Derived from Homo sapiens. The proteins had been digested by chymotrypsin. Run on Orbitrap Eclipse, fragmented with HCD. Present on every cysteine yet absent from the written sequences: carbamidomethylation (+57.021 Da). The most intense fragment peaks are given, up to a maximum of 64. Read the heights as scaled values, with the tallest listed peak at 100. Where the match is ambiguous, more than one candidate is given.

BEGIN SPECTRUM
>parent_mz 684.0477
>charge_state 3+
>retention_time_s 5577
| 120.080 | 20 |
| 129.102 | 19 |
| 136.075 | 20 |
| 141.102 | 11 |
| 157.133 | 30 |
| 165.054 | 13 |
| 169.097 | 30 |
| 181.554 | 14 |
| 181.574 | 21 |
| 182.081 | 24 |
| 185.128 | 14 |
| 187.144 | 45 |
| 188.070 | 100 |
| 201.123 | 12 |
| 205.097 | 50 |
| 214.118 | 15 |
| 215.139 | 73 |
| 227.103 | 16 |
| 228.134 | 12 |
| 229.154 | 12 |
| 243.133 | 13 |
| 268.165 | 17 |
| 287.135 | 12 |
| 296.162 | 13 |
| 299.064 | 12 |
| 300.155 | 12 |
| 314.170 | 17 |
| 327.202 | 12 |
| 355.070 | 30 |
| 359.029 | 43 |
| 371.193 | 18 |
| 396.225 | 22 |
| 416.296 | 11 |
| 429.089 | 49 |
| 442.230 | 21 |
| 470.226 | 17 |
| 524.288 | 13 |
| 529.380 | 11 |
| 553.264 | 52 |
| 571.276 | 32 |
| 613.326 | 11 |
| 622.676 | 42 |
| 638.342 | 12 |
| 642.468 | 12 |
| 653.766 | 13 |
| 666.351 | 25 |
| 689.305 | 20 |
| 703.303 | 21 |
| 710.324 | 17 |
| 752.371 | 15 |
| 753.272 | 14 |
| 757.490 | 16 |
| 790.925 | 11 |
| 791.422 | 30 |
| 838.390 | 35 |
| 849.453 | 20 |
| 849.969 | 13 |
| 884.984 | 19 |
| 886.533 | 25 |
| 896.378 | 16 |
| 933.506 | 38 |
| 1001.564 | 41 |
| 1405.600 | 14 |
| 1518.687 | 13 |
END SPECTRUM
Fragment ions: y16+++ = 622.676 | y8 = 1001.564 | y16++ = 933.506 | a2 = 157.133 | y13-NH3++ = 791.422 | y7 = 886.533 | y14++ = 849.453 | y15++ = 884.984 | y6 = 757.490 | b2 = 185.128 | y5 = 642.468 | y3 = 416.296 | y4 = 529.380 | y13-H2O++ = 790.925
Ranking:
1. ALPAVQQNNLDEDLIRKL	99%
Molecular formula: C89H152N26O29 | Monoisotopic mass: 2049.1219 Da | Precursor mass error: -0.3 ppm | Matched intensity: 22% | Backbone bonds with an ion: 9 of 17 | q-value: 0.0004 | Species: Homo sapiens | Neutral mass: 2049.121 Da | Cleavage: one end was not made by the enzyme | Stretches of unproven order: A1-L2, V5-L10, R16-L18